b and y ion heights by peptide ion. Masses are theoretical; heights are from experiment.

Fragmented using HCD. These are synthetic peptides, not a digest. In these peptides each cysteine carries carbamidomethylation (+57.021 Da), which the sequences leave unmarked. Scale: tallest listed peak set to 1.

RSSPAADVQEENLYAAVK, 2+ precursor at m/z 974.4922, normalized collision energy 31
147.11 <0.18> = y1
246.18 <0.16> = y2
317.22 <0.22> = y3
331.17 <0.07> = b3
388.26 <0.22> = y4
499.26 <0.06> = b5
521.25 <0.09> = b10 2+
551.32 <0.13> = y5
570.30 <0.09> = b6
585.77 <0.13> = b11 2+
642.79 <0.33> = b12 2+
664.40 <0.02> = y6
685.33 <0.37> = b7
699.34 <1.00> = b13 2+
778.45 <0.05> = y7
780.87 <0.13> = b14 2+
784.39 <0.18> = b8
816.39 <0.21> = b15 2+
851.91 <0.11> = b16 2+
907.49 <0.02> = y8
912.45 <0.19> = b9
1036.53 <0.02> = y9
1041.50 <0.12> = b10
1164.59 <0.03> = y10
1170.54 <0.15> = b11
1263.66 <0.09> = y11
1284.58 <0.18> = b12
1397.67 <0.18> = b13
1560.73 <0.07> = b14
1631.77 <0.09> = b15
1702.80 <0.11> = b16
1801.87 <0.07> = b17

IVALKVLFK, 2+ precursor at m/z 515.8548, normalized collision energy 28
147.11 <0.08> = y1
213.16 <0.35> = b2
284.20 <0.12> = b3
294.18 <0.05> = y2
374.26 <0.02> = y6 2+
397.28 <0.02> = b4
407.27 <0.04> = y3
409.78 <0.31> = y7 2+
459.31 <0.32> = y8 2+
506.33 <0.07> = y4
525.38 <0.05> = b5
624.44 <0.04> = b6
634.43 <0.13> = y5
737.53 <0.05> = b7
747.51 <0.15> = y6
818.55 <1.00> = y7
884.60 <0.04> = b8
917.62 <0.12> = y8

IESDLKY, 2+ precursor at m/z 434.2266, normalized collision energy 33
182.08 <0.48> = y1
243.13 <0.60> = b2
310.18 <1.00> = y2
423.26 <0.54> = y3
445.19 <0.26> = b4
538.29 <0.14> = y4
625.32 <0.95> = y5
754.36 <0.85> = y6

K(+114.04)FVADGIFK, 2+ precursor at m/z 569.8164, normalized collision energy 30
147.11 <0.19> = y1
294.18 <0.35> = y2
390.21 <0.21> = b2
407.27 <0.02> = y3
464.29 <0.24> = y4
489.28 <0.28> = b3
560.32 <0.06> = b4
579.31 <0.12> = y5
650.35 <0.57> = y6
675.35 <0.08> = b5
732.37 <0.07> = b6
749.42 <1.00> = y7
845.45 <0.19> = b7
896.49 <0.40> = y8
992.52 <0.07> = b8